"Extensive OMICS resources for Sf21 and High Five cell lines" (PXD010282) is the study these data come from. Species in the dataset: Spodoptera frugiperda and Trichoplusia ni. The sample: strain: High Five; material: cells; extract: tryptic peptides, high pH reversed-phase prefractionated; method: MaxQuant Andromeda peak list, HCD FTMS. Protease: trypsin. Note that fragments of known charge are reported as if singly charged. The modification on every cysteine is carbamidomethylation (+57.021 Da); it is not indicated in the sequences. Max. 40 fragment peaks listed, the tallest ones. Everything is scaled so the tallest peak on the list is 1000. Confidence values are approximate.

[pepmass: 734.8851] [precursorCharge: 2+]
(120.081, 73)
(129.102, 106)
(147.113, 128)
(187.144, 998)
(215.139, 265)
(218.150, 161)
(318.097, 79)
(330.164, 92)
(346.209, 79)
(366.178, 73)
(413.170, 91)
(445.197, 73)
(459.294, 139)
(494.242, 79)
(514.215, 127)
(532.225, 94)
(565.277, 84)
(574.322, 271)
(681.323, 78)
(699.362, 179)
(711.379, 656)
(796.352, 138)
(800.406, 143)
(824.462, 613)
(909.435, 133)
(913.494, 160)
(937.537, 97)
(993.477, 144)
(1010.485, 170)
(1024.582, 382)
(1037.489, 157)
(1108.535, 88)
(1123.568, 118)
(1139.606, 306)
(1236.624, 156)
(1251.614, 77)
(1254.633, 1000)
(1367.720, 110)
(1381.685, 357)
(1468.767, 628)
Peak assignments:
y11	1254.633
a2	187.144
y6	711.379
precursor	1468.767
y7	824.462
y9	1024.582
y10	1139.606
y5	574.322
b2	215.139
b9	1010.485
y2	218.150
y11-H2O	1236.624
y4	459.294
y1	147.113
b5-H2O	514.215
b10	1123.568
y12	1367.720
y1-H2O	129.102
y8	937.537
b5	532.225
b3	330.164
y3	346.209
b11	1251.614
int. LHD	366.178
b4	445.197
Candidate sequences:
#1 TLDDSILHDLQAK	high, 99%
Elemental formula: C63H105N17O23
Calculated monoisotopic mass: 1467.7569 Da
Mass error: -0.9 ppm
Explained intensity: 78%
Bonds covered: 12 of 12
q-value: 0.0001